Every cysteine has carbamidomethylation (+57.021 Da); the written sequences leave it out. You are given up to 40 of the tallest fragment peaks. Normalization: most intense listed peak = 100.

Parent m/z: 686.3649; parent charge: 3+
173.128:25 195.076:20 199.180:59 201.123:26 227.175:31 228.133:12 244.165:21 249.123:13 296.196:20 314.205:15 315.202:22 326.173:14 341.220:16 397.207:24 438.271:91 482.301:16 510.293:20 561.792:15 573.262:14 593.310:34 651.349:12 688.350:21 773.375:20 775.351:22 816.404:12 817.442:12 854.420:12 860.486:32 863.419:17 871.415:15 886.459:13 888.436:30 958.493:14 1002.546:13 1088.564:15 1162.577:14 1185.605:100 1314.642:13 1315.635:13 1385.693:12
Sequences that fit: {"LLSLSSAAEPSILCYHPAK": "secure, 99%"}
PTMs: only the fixed ones
Mass error: +3.2 ppm
Share of listed intensity explained: 48%
Peak assignments:
- a2, 199.18
- y2-NH3, 201.12
- b2, 227.18
- b3-H2O, 296.20
- b3, 314.21
- y3, 315.20
- y10++, 593.31
- y6, 775.35
- y16-H2O++, 863.42
- y7-NH3, 871.42
- y7, 888.44
- y9, 1088.56
- y10, 1185.61
- y11, 1314.64
- y11 M+1, 1315.64
- y12, 1385.69
Probably mixed in: APLDIPIPDPPPK, 2+, precursor 685.39. Ions: y2 244.17, y3 341.22, b4 397.21, y4 438.27, b5 510.29, y8 860.49

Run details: The sample material stems from Homo sapiens. Recorded for this sample: strain: NB4; material: cells; medium: RPMI-1640; method: label-free nanoLC-MS/MS, Q Exactive, Top10 HCD. The spectra were recorded with HCD fragmentation.